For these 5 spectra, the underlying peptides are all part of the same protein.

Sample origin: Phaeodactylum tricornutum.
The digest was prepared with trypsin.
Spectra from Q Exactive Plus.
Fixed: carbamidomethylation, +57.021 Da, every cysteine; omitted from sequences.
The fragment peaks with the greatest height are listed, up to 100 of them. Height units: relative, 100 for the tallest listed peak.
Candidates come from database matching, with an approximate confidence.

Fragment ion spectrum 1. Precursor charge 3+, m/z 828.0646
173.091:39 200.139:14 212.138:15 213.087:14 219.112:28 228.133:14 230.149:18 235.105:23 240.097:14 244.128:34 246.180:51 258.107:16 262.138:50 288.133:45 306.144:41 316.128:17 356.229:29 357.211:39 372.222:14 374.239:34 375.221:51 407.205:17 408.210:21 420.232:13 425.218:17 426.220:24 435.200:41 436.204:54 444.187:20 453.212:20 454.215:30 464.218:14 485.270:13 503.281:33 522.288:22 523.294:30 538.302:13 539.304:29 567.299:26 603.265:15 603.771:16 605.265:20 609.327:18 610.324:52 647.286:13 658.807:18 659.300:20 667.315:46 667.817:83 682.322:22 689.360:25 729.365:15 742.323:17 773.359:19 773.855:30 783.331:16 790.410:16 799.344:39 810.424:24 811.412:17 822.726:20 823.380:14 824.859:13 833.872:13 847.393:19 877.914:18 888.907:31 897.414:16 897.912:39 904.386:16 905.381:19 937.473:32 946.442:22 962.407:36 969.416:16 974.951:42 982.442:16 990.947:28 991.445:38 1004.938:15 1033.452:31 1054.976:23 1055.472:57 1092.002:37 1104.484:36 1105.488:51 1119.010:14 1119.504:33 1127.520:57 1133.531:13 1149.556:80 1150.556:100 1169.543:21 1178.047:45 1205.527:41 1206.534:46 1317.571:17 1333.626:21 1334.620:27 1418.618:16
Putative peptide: KTAAYGHFGREDPDFTWEQVK, probability 99%
Annotation: 212.138 -> b2-H2O, 230.149 -> b2, 244.128 -> int. TAA, 246.180 -> y2, 306.144 -> int. AAY, 356.229 -> y3-H2O, 357.211 -> y3-NH3, 372.222 -> b4, 374.239 -> y3, 435.200 -> int. FTW, 444.187 -> int. WEQ, 485.270 -> y4-H2O, 503.281 -> y4, 658.807 -> b12-NH3++, 667.315 -> b12++, 689.360 -> y5, 729.365 -> b7, 773.359 -> b14++, 773.855 -> b14++ isotope, 790.410 -> y6, 888.907 -> b16-NH3++, 897.414 -> b16++, 937.473 -> y7, 1054.976 -> b18++, 1055.472 -> b18++ isotope, 1119.010 -> b19++, 1119.504 -> b19++ isotope, 1149.556 -> y9, 1150.556 -> y9 isotope, 1333.626 -> b12, 1334.620 -> b12 isotope

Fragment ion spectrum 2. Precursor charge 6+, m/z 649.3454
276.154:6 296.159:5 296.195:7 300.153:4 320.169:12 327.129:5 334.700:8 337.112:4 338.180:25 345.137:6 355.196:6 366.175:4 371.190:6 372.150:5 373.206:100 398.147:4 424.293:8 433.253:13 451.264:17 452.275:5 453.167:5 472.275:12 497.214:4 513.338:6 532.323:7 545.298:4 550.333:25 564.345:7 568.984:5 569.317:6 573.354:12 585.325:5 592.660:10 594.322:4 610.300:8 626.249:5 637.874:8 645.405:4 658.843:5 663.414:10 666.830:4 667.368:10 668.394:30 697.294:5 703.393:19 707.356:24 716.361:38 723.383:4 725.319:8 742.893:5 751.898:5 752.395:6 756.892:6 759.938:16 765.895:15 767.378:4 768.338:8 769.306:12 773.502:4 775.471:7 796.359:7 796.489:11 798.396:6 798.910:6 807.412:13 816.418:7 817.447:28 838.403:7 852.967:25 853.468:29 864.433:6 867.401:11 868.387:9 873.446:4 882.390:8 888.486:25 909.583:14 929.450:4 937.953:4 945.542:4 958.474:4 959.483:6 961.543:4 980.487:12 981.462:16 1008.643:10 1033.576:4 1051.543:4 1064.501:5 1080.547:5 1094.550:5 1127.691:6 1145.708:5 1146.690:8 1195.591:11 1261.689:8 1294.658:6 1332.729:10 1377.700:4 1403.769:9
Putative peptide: VHTIVISTQHAEDVTNEQIAADLMEHVIKPVVPEK, probability 99%
Annotation: 276.154 -> y2, 296.195 -> int. PVV, 300.153 -> int. ADL, 320.169 -> b3-H2O, 327.129 -> int. TNE-H2O, 334.700 -> y6++, 338.180 -> b3, 345.137 -> int. TNE, 355.196 -> y3-H2O, 366.175 -> int. EHV, 371.190 -> int. EQI, 372.150 -> int. NEQ, 373.206 -> y3, 398.147 -> int. MEH, 424.293 -> int. KPVV, 433.253 -> b4-H2O, 451.264 -> b4, 453.167 -> int. HAED, 472.275 -> y4, 497.214 -> int. MEHV, 532.323 -> b5-H2O, 545.298 -> y14+++, 550.333 -> b5, 564.345 -> y10-H2O++, 568.984 -> y15+++, 569.317 -> y15+++ isotope, 573.354 -> y10++, 585.325 -> b11-H2O++, 592.660 -> y16+++, 594.322 -> b11++, 637.874 -> y11++, 645.405 -> b6-H2O, 658.843 -> b12++, 663.414 -> b6, 668.394 -> y6, 703.393 -> y12++, 707.356 -> b13-H2O++, 716.361 -> b13++, 756.892 -> b14-H2O++, 759.938 -> y13++, 765.895 -> b14++, 796.489 -> y7, 807.412 -> b15-H2O++, 816.418 -> b15++, 817.447 -> y14++, 852.967 -> y15++, 853.468 -> y15++ isotope, 864.433 -> b16-H2O++, 873.446 -> b16++, 888.486 -> y16++, 909.583 -> y8, 929.450 -> b17-NH3++, 937.953 -> b17++, 961.543 -> b9-H2O, 1008.643 -> y9, 1127.691 -> y10-H2O, 1145.708 -> y10

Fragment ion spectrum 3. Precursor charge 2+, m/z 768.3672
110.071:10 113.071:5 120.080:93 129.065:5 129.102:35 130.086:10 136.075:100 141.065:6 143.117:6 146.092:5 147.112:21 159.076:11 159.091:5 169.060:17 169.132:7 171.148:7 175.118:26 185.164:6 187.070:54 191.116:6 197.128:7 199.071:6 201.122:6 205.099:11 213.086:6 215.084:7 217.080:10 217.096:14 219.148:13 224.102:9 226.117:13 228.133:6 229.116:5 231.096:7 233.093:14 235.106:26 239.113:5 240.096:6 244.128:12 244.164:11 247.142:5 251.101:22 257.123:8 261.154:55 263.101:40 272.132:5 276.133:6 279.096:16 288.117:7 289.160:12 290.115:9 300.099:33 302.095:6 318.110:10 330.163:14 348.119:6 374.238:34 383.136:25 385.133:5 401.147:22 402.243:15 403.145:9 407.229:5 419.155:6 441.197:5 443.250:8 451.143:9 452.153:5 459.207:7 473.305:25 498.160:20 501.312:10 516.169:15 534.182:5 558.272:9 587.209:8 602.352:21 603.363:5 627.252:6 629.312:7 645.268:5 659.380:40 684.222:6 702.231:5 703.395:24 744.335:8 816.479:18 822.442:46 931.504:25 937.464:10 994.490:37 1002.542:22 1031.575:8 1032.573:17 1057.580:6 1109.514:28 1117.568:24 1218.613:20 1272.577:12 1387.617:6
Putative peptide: EGMTDADLTEVINK, probability 99%
Annotation: 129.102 -> y1-H2O, 130.086 -> y1-NH3, 147.112 -> y1, 159.076 -> a2, 169.060 -> b2-H2O, 187.070 -> b2, 244.128 -> y2-NH3, 261.154 -> y2, 288.117 -> int. TDA, 290.115 -> a3, 300.099 -> b3-H2O, 302.095 -> int. DAD, 318.110 -> b3, 330.163 -> int. DLT, 348.119 -> int. MTD, 374.238 -> y3, 401.147 -> b4-H2O, 403.145 -> int. TDAD, 419.155 -> b4, 443.250 -> int. LTEV, 459.207 -> int. DLTE, 473.305 -> y4, 516.169 -> b5-H2O, 534.182 -> b5, 587.209 -> b6-H2O, 602.352 -> y5, 702.231 -> b7-H2O, 703.395 -> y6, 816.479 -> y7, 931.504 -> y8, 1002.542 -> y9, 1117.568 -> y10, 1218.613 -> y11

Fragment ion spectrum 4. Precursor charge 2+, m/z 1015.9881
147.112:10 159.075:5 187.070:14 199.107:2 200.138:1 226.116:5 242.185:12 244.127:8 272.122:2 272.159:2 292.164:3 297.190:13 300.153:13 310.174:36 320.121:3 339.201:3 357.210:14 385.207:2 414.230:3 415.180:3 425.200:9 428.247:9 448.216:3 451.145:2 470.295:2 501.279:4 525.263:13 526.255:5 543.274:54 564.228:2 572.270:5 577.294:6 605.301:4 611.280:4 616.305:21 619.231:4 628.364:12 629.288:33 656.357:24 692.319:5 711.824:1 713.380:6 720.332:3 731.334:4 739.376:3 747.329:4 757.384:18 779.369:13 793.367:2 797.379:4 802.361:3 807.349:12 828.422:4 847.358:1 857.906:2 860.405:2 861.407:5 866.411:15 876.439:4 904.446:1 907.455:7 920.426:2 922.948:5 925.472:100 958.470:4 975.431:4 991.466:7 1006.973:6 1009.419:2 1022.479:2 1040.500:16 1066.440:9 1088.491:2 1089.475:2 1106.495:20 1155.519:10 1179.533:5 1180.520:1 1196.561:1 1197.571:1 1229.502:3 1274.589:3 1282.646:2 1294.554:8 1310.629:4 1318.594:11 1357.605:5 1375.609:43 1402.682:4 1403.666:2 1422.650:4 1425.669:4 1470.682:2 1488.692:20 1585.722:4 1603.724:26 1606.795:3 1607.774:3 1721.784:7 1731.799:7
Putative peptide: DAIKDIGYDDPAKGFDYK, probability 99%
Annotation: 147.112 -> y1, 159.075 -> a2, 187.070 -> b2, 200.138 -> int. AK, 242.185 -> int. IK, 244.127 -> int. KD, 272.159 -> a3, 292.164 -> y2-H2O, 297.190 -> int. PAK, 300.153 -> b3, 310.174 -> y2, 320.121 -> int. GFD, 357.210 -> int. IKD, 414.230 -> int. KDIG, 425.200 -> y3, 428.247 -> b4, 448.216 -> int. KGFD, 451.145 -> int. GYDD, 470.295 -> int. IKDI, 501.279 -> int. PAKGF, 525.263 -> b5-H2O, 543.274 -> b5, 572.270 -> y4, 611.280 -> y5-H2O, 616.305 -> int. PAKGFD, 628.364 -> a6, 629.288 -> y5, 656.357 -> b6, 713.380 -> b7, 739.376 -> y6-H2O, 757.384 -> y6, 802.361 -> y14++, 828.422 -> y7, 857.906 -> y15-NH3++, 861.407 -> b16++, 866.411 -> y15++, 876.439 -> b8, 907.455 -> y8-H2O, 922.948 -> y16++, 925.472 -> y8, 958.470 -> y17++, 991.466 -> b9, 1006.973 -> precursor-H2O++, 1022.479 -> y9-H2O, 1040.500 -> y9, 1088.491 -> b10-H2O, 1089.475 -> b10-NH3, 1106.495 -> b10, 1155.519 -> y10, 1274.589 -> b12, 1318.594 -> y11, 1357.605 -> y12-H2O, 1375.609 -> y12, 1402.682 -> b13, 1470.682 -> y13-H2O, 1488.692 -> y13, 1585.722 -> y14-H2O, 1603.724 -> y14, 1721.784 -> b16, 1731.799 -> y15

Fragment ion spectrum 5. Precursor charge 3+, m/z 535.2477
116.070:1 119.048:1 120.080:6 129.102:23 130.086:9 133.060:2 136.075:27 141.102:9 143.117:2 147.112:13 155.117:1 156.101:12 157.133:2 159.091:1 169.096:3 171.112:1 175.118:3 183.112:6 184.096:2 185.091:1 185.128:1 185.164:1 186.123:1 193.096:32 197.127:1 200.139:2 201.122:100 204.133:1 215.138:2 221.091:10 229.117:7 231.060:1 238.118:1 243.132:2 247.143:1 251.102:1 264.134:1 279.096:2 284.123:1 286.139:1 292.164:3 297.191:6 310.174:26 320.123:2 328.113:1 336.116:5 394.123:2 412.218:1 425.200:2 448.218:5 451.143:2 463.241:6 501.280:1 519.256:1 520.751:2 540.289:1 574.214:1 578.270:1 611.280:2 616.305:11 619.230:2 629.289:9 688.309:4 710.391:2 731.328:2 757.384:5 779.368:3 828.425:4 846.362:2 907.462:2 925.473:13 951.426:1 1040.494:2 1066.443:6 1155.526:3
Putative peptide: DIGYDDPAKGFDYK, probability 99%
Annotation: 120.080 -> imm(F), 129.102 -> y1-H2O, 130.086 -> y1-NH3, 136.075 -> imm(Y), 141.102 -> int. PA-CO, 143.117 -> int. IG-CO, 147.112 -> y1, 169.096 -> int. PA, 171.112 -> int. IG, 186.123 -> int. KG, 193.096 -> int. GY-CO, 200.139 -> int. AK, 201.122 -> a2, 221.091 -> int. GY, 229.117 -> b2, 231.060 -> int. DD, 251.102 -> int. YD-CO, 279.096 -> int. YD, 284.123 -> int. DPA, 286.139 -> b3, 292.164 -> y2-H2O, 297.191 -> int. PAK, 310.174 -> y2, 320.123 -> int. GFD, 328.113 -> int. DDP, 336.116 -> int. GYD, 394.123 -> int. YDD, 412.218 -> int. DPAK, 425.200 -> y3, 448.218 -> int. KGFD, 451.143 -> int. GYDD, 463.241 -> y8++, 501.280 -> int. PAKGF, 520.751 -> y9++, 578.270 -> y10++, 611.280 -> y5-H2O, 616.305 -> int. PAKGFD, 629.289 -> y5, 688.309 -> y12++, 757.384 -> y6, 828.425 -> y7, 907.462 -> y8-H2O, 925.473 -> y8, 1040.494 -> y9, 1155.526 -> y10

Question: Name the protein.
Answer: S-adenosylmethionine synthase (PHATRDRAFT_bd913, B7S466).

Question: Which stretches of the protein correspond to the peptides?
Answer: DAIKDIGYDDPAKGFDYK (73-90), DIGYDDPAKGFDYK (77-90), VHTIVISTQHAEDVTNEQIAADLMEHVIKPVVPEK (187-221), EGMTDADLTEVINK (327-340), KTAAYGHFGREDPDFTWEQVK (362-382).

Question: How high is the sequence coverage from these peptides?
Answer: 88 of the 386 residues, or 23%.